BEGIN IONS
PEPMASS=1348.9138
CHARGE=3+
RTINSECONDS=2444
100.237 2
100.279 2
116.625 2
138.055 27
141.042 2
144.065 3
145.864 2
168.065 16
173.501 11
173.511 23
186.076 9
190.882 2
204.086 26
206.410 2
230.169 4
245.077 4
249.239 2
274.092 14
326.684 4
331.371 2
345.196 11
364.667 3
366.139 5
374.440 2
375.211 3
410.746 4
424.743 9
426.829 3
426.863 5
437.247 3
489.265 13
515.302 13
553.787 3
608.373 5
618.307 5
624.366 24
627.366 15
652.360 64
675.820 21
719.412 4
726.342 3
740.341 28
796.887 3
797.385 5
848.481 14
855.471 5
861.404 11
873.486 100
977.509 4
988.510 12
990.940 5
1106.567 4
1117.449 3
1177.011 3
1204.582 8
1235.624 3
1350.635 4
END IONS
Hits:
  (+229.16)-DLGHPVEEEDELESGDQEDEDDESEDPGK(+229.16)DLD, probability 0.99
Mods: a TMT 6/10/11-plex tag on the N-terminus and a TMT 6/10/11-plex tag on K29; Formula: C159[13C]8H252N38[15N]2O76; Monoisotopic mass: 4043.7293 Da; Precursor error: -2.4 ppm; Intensity explained: 68%; Cleavages seen: 18 of 31; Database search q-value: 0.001; Protein: General vesicular transport factor p115 (USO1, O60763); Protein's organism: Homo sapiens; Observed mass: 4043.720 Da; Peptide ends: one end was not made by the enzyme; Order taken from the database: L2-G3, S14-D16, Q17-D19, E20-E23, S24-E25, P27-G28, K29-D32
Peak annotations:
230.169: intact tag
245.077: internal-ED
326.684: b4++
345.196: b1
375.211: b5++
424.743: b6++
437.247: y6++
489.265: b7++
515.302: b3
553.787: b8++
618.307: b9++
624.366: a4
627.366: internal-DPGK(+229.16)
652.360: b4
675.820: b10++
719.412: y4
740.341: b11++
796.887: b12++
797.385: b12++ iso1
848.481: b6
855.471: y6-H2O
861.404: b13++
873.486: y6
988.510: y7
990.940: b16++
1106.567: b8
1177.011: b19++
1204.582: y9
1350.635: b10

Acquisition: This one is from Homo sapiens. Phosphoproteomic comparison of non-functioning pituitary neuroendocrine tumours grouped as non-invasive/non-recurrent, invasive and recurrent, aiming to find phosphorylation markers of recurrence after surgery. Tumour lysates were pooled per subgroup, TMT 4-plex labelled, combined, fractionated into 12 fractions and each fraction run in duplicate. Conditions of this sample: material: pituitary tumour tissue; clinical group: non-functioning pituitary tumour; extract: TiO2 phosphopeptide enrichment; tmt channels: non-invasive/non-recurrent (126), invasive (127, 129), recurrent (130); fraction: bRPLC fraction 11. Proteins were proteolysed with trypsin. Instrument used: LTQ Orbitrap. Fragmentation used: HCD.